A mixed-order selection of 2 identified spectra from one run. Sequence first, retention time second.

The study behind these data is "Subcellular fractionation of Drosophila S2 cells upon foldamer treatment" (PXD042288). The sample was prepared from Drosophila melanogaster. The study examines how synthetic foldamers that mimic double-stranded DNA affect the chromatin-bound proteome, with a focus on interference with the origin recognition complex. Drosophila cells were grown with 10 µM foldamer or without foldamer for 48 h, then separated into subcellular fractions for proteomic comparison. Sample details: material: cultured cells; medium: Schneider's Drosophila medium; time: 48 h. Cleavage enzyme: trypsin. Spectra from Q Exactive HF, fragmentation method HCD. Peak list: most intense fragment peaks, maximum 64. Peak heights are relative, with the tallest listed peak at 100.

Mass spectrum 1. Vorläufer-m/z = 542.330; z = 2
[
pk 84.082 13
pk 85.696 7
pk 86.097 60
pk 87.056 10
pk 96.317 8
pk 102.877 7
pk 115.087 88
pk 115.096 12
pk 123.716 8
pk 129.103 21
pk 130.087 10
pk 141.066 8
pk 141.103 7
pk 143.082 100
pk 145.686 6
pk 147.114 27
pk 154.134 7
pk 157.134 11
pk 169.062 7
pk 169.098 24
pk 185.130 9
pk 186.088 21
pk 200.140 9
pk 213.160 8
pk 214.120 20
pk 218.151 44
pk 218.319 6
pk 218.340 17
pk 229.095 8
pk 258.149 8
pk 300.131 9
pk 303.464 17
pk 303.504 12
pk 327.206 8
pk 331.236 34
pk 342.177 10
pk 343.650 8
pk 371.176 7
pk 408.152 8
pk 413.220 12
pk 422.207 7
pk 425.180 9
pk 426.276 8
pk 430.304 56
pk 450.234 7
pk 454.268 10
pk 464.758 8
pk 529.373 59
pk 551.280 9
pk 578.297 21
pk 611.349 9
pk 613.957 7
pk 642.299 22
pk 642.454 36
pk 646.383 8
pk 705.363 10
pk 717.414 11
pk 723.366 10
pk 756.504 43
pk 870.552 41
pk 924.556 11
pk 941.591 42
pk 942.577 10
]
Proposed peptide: AAANNLVVLAK, 99%
Explained peaks: immonium K-17 (84.08), immonium L/I (86.10), immonium N (87.06), a2 (115.09), y1-18 (129.10), y1-17 (130.09), b2 (143.08), y1 (147.11), internal LA-28 (157.13), internal LA (185.13), internal AN (186.09), y2-18 (200.14), internal LV (213.16), b3 (214.12), y2 (218.15), internal NN (229.10), internal ANN (300.13), internal NLV (327.21), y3 (331.24), internal NNL (342.18), b5-17 (425.18), internal NLVV (426.28), y4 (430.30), y5 (529.37), y6 (642.45), y7 (756.50), y8 (870.55), y9-17 (924.56), y9 (941.59)
Retention time: 40.0 min

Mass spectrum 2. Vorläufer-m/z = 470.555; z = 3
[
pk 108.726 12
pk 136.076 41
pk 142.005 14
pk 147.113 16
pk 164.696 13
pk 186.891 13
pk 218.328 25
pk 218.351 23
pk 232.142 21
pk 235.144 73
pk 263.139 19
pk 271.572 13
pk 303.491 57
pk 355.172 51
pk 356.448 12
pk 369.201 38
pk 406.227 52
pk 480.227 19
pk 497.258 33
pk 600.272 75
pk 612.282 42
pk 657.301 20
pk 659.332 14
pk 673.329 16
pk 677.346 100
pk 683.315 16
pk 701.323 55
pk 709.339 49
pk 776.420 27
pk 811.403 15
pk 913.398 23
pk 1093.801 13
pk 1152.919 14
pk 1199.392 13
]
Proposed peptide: QRADETPDQHGR, 99%
Explained peaks: y2 (232.14), y6(2+) (355.17), y3 (369.20), y4-17 (480.23), y4 (497.26), b5 (600.27), y5 (612.28), a6 (673.33), b6-18 (683.32), b6 (701.32), y6 (709.34), b8 (913.40)
Retention time: 18.6 min